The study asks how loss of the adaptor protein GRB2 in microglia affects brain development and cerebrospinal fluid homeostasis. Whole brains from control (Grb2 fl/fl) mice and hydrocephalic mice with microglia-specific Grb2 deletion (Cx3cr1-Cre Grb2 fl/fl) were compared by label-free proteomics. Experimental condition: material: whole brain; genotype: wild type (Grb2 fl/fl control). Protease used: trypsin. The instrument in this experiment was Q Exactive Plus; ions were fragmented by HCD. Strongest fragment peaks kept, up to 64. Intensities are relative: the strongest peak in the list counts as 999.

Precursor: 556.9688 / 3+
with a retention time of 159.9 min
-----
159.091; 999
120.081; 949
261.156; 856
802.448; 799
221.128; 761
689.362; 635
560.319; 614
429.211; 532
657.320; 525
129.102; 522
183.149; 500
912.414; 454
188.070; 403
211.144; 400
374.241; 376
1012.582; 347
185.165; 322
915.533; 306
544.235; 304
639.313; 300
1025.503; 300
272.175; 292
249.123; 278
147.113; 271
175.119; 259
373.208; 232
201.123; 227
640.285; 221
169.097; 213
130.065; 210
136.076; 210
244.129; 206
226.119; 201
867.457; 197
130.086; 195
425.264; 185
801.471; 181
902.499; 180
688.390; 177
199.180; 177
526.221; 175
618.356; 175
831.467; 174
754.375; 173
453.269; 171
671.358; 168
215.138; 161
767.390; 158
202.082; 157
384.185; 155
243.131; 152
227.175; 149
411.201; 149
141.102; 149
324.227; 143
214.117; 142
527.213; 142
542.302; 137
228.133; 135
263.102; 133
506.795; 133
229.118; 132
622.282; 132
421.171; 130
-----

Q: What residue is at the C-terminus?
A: Lysine, K.

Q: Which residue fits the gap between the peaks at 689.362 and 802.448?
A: The match is leucine or isoleucine (L/I): gap 113.086, residue mass 113.084.

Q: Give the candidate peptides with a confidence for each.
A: AGSNVDLPLLEWLNK [0.99]

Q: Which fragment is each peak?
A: 159.091 (immonium W); 261.156 (y2); 802.448 (y6); 689.362 (y5); 560.319 (y4); 429.211 (b5); 657.320 (b7); 129.102 (y1-H2O); 183.149 (internal LP-CO); 211.144 (internal LP); 374.241 (y3); 1012.582 (y8); 915.533 (y7); 544.235 (b6); 639.313 (b7-H2O); 147.113 (y1); 201.123 (internal DL-CO); 244.129 (y2-NH3); 867.457 (b9); 130.086 (y1-NH3); 199.180 (internal LL-CO); 526.221 (b6-H2O); 754.375 (b8); 453.269 (internal PLLE); 671.358 (y5-H2O); 202.082 (internal SN); 227.175 (internal LL); 411.201 (b5-H2O); 324.227 (internal LPL); 214.117 (internal NV); 527.213 (b6-NH3); 228.133 (internal LN); 506.795 (y8^2); 229.118 (internal DL)

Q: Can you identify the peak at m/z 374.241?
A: m/z: 374.241 | Ion: y3 | Description: the last 3 residues (LNK), charge 1+

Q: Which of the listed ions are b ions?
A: b5, b6, b7, b8 and b9.

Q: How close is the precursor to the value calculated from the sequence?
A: The calculated m/z comes out at 556.9700, for an error of -2.2 ppm.